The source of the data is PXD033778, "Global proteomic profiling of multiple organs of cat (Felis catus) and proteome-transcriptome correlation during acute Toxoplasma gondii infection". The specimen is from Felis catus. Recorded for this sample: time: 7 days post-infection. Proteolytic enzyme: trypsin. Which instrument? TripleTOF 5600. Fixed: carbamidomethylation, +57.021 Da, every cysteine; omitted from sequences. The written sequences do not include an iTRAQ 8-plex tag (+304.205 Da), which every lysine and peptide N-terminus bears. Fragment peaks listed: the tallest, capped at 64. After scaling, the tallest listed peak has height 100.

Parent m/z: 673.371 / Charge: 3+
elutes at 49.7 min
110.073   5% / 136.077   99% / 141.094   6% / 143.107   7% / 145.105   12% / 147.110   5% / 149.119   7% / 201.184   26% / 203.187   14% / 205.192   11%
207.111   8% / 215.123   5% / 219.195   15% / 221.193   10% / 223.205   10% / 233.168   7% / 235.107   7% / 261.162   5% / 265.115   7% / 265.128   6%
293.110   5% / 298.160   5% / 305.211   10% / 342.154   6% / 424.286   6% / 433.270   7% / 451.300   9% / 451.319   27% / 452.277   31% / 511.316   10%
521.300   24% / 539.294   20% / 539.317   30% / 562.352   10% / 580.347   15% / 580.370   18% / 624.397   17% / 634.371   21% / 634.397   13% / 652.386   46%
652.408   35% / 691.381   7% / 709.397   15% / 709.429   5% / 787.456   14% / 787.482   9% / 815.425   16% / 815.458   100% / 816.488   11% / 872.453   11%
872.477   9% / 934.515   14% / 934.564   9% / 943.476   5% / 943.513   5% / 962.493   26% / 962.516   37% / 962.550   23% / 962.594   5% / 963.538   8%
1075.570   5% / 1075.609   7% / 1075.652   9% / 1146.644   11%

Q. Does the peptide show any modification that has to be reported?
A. None.

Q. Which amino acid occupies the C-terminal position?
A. K = lysine.

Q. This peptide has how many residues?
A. Length: 11 residues.

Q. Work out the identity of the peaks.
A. 451.319 = y1 +K | 580.370 = y2 +E | 709.397 = y3 +E | 872.477 = y4 +Y | 943.513 = y5 +A | 452.277 = b1 +F | 539.317 = b2 +S | 652.408 = b3 +I | 815.458 = b4 +Y | 962.516 = b5 +F | 1075.609 = b6 +L | 1146.644 = b7 +A | 562.352 = y2-H2O | 691.381 = y3-H2O | 521.300 = b2-H2O | 634.397 = b3-H2O | 424.286 = a1 | 511.316 = a2 | 624.397 = a3 | 207.111 = int AY-CO | 235.107 = int AY | 136.077 = immonium Y | 305.211 = tag ion

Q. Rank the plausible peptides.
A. FSIYFLAYEEK
Match confidence: high